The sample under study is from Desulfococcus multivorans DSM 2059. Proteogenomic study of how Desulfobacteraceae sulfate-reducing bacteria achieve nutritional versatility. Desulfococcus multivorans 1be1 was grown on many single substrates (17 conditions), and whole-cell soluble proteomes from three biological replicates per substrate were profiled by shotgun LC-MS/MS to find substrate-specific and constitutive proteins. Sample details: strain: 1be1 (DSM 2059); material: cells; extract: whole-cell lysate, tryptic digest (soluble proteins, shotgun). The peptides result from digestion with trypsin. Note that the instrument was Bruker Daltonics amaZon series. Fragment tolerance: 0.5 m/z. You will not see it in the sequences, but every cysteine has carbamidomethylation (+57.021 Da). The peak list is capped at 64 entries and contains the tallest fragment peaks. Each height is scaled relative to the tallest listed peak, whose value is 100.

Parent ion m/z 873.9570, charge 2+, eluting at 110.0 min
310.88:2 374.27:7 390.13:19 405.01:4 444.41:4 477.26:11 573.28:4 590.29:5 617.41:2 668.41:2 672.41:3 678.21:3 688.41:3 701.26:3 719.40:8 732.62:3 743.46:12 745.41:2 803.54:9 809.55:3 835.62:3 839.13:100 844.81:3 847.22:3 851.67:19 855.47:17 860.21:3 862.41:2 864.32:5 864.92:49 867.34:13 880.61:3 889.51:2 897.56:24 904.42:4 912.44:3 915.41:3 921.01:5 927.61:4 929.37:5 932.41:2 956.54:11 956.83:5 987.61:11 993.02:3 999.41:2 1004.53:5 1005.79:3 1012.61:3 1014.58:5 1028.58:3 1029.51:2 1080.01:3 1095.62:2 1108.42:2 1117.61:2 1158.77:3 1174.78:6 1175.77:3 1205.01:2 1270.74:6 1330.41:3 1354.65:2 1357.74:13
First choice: MLEQAGIDAVELSGGTR
Probability: 99%
Mods: none | Error: +21.5 ppm | Backbone bonds with an ion: 10 of 16 | Protein match: NADH:flavin oxidoreductase/NADH oxidase (dsmv_3821, S7VBZ5) | Measured neutral mass: 1745.899 Da
Peak labels:
374.27	b3
390.13	y4
477.26	y5
590.29	y6
719.40	y7
743.46	b7
864.92	p-H2O²⁺
889.51	y9
912.44	b9-NH3
929.37	b9
987.61	y10-NH3
1004.53	y10
1028.58	b10
1029.51	b10 isotope
1117.61	y11
1174.78	y12
1175.77	y12 isotope
1270.74	b12
1357.74	b13